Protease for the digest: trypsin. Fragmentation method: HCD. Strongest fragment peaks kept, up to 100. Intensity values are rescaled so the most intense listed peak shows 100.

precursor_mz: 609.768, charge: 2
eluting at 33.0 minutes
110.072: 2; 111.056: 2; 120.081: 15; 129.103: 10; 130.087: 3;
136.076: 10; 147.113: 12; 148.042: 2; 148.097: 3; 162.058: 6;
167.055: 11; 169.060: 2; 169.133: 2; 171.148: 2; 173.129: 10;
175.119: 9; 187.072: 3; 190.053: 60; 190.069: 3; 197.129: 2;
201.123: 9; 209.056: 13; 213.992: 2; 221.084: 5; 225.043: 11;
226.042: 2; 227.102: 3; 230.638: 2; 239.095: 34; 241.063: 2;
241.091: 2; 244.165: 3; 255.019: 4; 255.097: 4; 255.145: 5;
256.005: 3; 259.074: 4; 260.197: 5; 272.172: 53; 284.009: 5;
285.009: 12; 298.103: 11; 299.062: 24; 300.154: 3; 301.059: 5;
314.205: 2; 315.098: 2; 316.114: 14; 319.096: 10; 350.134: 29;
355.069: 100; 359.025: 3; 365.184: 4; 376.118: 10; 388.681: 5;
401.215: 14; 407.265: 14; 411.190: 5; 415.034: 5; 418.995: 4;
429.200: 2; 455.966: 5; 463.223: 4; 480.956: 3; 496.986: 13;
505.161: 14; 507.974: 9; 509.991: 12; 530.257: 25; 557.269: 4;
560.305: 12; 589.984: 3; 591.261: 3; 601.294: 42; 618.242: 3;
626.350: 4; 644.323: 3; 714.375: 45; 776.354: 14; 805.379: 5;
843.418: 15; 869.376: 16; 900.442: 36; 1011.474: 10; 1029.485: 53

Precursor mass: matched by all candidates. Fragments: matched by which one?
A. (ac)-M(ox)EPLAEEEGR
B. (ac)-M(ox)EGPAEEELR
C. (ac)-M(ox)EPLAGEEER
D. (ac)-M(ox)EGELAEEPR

Chosen: D ((ac)-M(ox)EGELAEEPR).

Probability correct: 99%
Peak annotations: 162.058 [a1]; 169.060 [int. EG-18]; 175.119 [y1]; 187.072 [int. EG]; 190.053 [b1]; 227.102 [int. EP]; 255.097 [b2-64]; 255.145 [y2-17]; 272.172 [y2]; 298.103 [int. EGE-18]; 300.154 [int. GEL]; 316.114 [int. EGE]; 319.096 [b2]; 376.118 [b3]; 401.215 [y3]; 429.200 [int. EGEL]; 505.161 [b4]; 530.257 [y4]; 601.294 [y5]; 618.242 [b5]; 714.375 [y6]; 843.418 [y7]; 900.442 [y8]; 1011.474 [y9-18]; 1029.485 [y9]